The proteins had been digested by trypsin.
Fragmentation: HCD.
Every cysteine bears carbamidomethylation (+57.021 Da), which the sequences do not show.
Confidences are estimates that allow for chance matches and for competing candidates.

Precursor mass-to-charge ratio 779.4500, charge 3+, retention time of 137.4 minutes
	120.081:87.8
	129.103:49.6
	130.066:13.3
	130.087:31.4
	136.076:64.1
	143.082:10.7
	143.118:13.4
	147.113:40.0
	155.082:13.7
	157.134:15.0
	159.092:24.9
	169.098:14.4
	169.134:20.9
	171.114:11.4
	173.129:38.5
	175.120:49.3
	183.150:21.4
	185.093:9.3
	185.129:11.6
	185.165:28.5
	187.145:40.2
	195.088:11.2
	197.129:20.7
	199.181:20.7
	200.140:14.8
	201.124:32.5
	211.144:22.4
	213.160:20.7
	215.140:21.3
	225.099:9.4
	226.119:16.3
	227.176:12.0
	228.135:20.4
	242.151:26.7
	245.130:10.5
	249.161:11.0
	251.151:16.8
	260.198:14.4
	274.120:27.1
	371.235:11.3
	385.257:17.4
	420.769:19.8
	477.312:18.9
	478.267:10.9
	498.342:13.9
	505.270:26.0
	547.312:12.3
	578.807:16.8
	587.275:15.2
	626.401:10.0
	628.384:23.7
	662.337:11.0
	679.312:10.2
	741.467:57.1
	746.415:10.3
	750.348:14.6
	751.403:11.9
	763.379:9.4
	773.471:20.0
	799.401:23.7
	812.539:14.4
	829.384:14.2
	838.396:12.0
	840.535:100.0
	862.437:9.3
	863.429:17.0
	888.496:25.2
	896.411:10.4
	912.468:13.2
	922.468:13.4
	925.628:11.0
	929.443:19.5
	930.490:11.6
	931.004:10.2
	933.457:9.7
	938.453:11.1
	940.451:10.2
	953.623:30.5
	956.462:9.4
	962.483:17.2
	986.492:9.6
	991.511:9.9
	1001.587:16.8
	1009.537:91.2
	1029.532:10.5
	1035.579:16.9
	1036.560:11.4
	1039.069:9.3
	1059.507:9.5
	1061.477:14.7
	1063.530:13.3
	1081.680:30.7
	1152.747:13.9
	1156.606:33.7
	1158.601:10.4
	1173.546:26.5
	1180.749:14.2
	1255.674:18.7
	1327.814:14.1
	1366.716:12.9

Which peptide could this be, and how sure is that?
RLLTSGIVIQVFPLHDSEALK [firm, 99%]

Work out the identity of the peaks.
840.535: b8, 1009.537: y9, 120.081: imm. F, 741.467: b7, 129.103: y1-18, 147.113: y1, 1156.606: y10, 130.087: y1-17, 1081.680: b10, 953.623: b9, 505.270: y9^2, 799.401: y7, 628.384: b6, 420.769: b8^2, 477.312: b9^2, 1255.674: y11, 578.807: y10^2, 260.198: y2, 812.539: a8, 1180.749: b11, 1327.814: b12, 1152.747: a11, 1366.716: y12-17, 547.312: y5, 371.235: b7^2, 925.628: a9, 662.337: y6, 679.312: int(PLHDSE), 1039.069: b19^2

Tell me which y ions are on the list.
y1, y2, y5, y6, y7, y9, y10 and y11.

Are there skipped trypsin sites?
Missed after R1; count 1.

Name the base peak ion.
The peak at m/z 840.535 belongs to b8, i.e. the first 8 residues (RLLTSGIV), charge 1+.

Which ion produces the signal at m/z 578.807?
At m/z 578.807: y10^2, corresponding to the last 10 residues (FPLHDSEALK), charge 2+.